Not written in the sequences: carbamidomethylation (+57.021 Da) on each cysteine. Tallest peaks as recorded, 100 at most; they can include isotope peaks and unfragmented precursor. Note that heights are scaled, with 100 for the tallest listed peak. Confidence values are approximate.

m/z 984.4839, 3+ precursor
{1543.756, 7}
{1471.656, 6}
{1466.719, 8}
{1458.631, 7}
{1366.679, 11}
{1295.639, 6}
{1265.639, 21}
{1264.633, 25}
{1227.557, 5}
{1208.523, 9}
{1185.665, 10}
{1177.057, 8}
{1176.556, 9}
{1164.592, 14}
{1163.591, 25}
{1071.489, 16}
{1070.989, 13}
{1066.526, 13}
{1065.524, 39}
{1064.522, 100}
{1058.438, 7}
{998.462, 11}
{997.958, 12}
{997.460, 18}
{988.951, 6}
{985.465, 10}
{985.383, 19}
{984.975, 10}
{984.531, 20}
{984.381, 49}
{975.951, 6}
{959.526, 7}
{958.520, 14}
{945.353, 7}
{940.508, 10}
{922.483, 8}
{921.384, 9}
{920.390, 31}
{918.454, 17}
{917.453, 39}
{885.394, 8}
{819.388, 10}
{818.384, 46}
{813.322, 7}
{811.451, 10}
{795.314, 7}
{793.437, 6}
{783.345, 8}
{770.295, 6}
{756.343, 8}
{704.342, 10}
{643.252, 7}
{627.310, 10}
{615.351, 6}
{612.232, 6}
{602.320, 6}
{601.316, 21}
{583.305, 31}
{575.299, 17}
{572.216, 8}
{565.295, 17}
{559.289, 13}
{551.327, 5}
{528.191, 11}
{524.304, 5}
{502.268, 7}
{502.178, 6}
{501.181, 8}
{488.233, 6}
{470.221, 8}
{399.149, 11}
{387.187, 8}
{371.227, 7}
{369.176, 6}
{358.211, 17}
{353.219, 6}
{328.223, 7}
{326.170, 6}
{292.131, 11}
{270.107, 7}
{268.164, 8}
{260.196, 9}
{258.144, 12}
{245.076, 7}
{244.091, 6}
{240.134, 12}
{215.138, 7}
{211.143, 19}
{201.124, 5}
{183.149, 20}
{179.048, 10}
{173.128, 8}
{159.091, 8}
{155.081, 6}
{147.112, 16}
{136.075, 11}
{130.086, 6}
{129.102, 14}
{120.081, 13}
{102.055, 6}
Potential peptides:
- EKETIPIFPGDEETTTVFVNEGEELK 0.99
Modified residues: none
Formula: C131H203N29O48
Monoisotopic mass: 2950.4335 Da
Error: -1.2 ppm
Share of listed intensity explained: 64%
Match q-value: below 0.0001
Protein: Titin-like isoform X3 (LOC116288075, A0A6P8HDK5)
Position in protein: 9642-9667
Explained peaks: a1 = 102.055, F immonium = 120.081, y1-H2O = 129.102, y1-NH3 = 130.086, y1 = 147.112, internal PG = 155.081, internal TV-CO = 173.128, internal IP-CO = 183.149, internal TV = 201.124, internal IP = 211.143, internal TI = 215.138, b2-H2O = 240.134, internal NE = 244.091, internal DE = 245.076, b2 = 258.144, y2 = 260.196, internal PGD = 270.107, internal PIF = 358.211, b3-H2O = 369.176, y3-H2O = 371.227, b3 = 387.187, internal PGDE = 399.149, b4-H2O = 470.221, b4 = 488.233, internal PGDEE = 528.191, y5 = 575.299, b5-H2O = 583.305, b5 = 601.316, b5 isotope = 602.320, internal PIFPGD = 627.310, y6 = 704.342, b7-H2O = 793.437, b7 = 811.451, y7 = 818.384, y7 isotope = 819.388, y8 = 917.453, y8 isotope = 918.454, b8-H2O = 940.508, b8 = 958.520, b8 isotope = 959.526, y18-NH3 2+ = 988.951, y18 2+ = 997.460, y18 2+ isotope = 997.958, y18 2+ 2nd isotope = 998.462, y9 = 1064.522, y9 isotope = 1065.524, y9 2nd isotope = 1066.526, y19 2+ = 1070.989, y19 2+ isotope = 1071.489, y10 = 1163.591, y10 isotope = 1164.592, y11 = 1264.633, y11 isotope = 1265.639, y13 = 1466.719

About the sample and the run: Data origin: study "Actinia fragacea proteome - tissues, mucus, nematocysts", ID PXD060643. Biological source: Actinia fragacea. Conditions of this sample: material: nematocysts; extract: SDT buffer protein extract, trypsin digest. Digestion protease: trypsin. The instrument used was Q Exactive HF.